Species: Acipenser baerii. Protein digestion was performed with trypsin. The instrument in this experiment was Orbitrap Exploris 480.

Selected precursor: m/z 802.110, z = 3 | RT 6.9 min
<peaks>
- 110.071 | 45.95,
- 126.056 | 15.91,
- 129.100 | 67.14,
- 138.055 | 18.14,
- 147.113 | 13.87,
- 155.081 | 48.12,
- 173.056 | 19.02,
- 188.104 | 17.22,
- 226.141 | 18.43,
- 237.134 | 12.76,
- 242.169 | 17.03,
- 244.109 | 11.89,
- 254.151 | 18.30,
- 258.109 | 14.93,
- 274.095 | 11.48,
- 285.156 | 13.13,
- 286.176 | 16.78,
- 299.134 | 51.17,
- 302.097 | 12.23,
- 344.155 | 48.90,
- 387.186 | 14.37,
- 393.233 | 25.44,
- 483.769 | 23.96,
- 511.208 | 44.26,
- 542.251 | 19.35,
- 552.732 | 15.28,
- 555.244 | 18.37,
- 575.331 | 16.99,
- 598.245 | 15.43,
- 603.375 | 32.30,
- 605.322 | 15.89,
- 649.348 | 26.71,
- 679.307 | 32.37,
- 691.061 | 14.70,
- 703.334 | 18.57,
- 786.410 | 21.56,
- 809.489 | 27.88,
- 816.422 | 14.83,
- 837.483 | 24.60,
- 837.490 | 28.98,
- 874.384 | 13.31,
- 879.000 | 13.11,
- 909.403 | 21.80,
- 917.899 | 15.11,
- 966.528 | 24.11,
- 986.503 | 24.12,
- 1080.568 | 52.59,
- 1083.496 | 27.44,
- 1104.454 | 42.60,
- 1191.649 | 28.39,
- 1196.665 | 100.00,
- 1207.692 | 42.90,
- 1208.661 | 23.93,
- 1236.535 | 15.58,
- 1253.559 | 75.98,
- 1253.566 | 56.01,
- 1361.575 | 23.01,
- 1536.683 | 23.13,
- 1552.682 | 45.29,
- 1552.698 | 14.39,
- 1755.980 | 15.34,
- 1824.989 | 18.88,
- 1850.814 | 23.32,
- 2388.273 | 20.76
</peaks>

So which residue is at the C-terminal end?
K, that is, lysine.

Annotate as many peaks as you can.
147.11 → y1 +K
649.35 → y6
786.41 → y7 +H
1196.67 → y11
237.13 → b2 +VH
393.23 → b3 +R
603.38 → b5 +PL
837.48 → b7 +PH
966.53 → b8 +E
483.77 → b8^2
1080.57 → b9 +N
1208.66 → b10 +K
1755.98 → b15
1191.65 → b10-NH3
1824.99 → b16-H2O
809.49 → a7
110.07 → imm. H

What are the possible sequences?
VHRPLPHENKPLSLHSVQTSK
How sure: secure

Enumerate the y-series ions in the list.
y1, y6, y7 and y11.

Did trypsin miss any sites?
Zero.

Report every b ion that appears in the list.
b2, b3, b5, b7, b8, b9, b10 and b15.